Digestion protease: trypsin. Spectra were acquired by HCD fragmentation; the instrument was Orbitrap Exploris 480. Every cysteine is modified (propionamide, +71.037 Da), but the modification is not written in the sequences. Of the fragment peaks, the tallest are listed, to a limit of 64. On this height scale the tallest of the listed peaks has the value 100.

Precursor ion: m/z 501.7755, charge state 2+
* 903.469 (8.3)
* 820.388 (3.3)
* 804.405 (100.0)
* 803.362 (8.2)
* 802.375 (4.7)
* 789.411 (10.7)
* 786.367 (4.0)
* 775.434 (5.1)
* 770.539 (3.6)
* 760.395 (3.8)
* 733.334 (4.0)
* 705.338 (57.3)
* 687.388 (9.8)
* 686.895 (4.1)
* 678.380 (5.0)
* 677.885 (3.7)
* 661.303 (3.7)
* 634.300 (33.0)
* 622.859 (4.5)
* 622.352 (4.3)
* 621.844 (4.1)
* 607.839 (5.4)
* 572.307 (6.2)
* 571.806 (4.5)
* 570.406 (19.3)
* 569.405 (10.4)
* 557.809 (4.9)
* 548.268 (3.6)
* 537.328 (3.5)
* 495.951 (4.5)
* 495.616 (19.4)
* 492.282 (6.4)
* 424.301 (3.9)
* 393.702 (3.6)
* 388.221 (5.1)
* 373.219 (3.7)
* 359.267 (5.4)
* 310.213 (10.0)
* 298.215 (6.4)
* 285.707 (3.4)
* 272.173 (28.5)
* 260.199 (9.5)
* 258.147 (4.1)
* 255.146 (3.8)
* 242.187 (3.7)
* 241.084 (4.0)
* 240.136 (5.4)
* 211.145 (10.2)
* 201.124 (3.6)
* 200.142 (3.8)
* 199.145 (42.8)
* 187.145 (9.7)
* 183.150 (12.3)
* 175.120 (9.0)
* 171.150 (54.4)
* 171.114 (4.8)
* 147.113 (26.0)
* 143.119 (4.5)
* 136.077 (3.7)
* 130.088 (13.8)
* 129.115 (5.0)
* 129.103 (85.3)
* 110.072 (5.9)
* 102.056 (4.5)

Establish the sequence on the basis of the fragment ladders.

The precursor ion at m/z 501.7755 carries charge 2+, so its neutral mass is 1001.536 Da.

Start at 19.018 (water plus a proton) and follow the y series from the C-terminus:
y1 175.120: +156.102 = R
y2 272.173: +97.053 = P
y3 373.219: +101.046 = T
y5 634.300: +261.081 = a gap that fits C(+71.04) + S, or M(+15.99) + N (order open)
y6 705.338: +71.038 = A
y7 804.405: +99.067 = V
y8 903.469: +99.064 = V
Remainder from the last y ion to MH+: 99.07 = V

The b ladder begins at 1.007 (a proton) and is read from the N-terminus:
b2 199.145: +198.138 = perhaps V + V
b3 298.215: +99.070 = V

Together the steps give VVVA<261.081>TPR, with each open stretch written as its mass.

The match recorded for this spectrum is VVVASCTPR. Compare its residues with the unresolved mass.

261.081 Da is SC(pam), whose residues add up to 261.078.
Its calculated mass is 1001.533 Da, and the precursor gives 1001.536.

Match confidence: secure, 99%
Interpreted peaks: 175.120 is y1; 272.173 is y2; 373.219 is y3; 634.300 is y5; 705.338 is y6; 804.405 is y7; 903.469 is y8; 199.145 is b2; 298.215 is b3; 255.146 is y2-NH3; 393.702 is y7-H2O++; 171.150 is a2; 143.119 is int VA-CO; 171.114 is int VA; 240.136 is int VAS-H2O; 258.147 is int VAS; 129.115 is R immonium